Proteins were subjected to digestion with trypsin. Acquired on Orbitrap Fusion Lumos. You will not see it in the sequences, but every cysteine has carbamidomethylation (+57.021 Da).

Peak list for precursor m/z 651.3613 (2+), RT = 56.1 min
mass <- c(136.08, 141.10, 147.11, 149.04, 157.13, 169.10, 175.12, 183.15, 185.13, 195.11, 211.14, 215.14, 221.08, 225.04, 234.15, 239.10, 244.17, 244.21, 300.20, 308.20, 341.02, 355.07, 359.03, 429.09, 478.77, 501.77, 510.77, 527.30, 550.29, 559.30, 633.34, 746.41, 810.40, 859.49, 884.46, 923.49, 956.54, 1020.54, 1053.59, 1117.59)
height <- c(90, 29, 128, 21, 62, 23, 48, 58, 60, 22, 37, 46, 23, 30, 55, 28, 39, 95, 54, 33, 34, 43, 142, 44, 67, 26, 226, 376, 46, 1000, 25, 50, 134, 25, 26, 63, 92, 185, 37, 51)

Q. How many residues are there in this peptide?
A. The peptide is 13 residues long.

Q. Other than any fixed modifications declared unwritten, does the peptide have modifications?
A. Yes. Reportable: oxidation on M9.

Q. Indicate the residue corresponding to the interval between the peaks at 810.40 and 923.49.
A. They sit 113.09 apart, and that matches leucine or isoleucine (L/I) (residue mass 113.08).

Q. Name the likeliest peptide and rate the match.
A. IAPPLGTLM[Oxidation]SASK
Confidence in the match: almost certain

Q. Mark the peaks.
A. 147.11 [y(1)] | 234.15 [y(2)] | 810.40 [y(8)] | 923.49 [y(9)] | 1020.54 [y(10)] | 510.77 [y(10)++] | 1117.59 [y(11)] | 559.30 [y(11)++] | 185.13 [b(2)] | 746.41 [y(8)-CH4SO] | 859.49 [y(9)-CH4SO] | 956.54 [y(10)-CH4SO] | 478.77 [y(10)-CH4SO++] | 501.77 [y(10)-H2O++] | 1053.59 [y(11)-CH4SO] | 527.30 [y(11)-CH4SO++] | 550.29 [y(11)-H2O++] | 157.13 [a(2)] | 141.10 [AP-CO internal] | 169.10 [AP internal] | 183.15 [PL-CO internal] | 195.11 [PP internal] | 211.14 [PL internal] | 215.14 [TL internal] | 308.20 [PPL internal]

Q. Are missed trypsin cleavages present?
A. None were missed.

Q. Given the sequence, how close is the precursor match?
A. The expected m/z is 651.3603, making the error +1.5 ppm.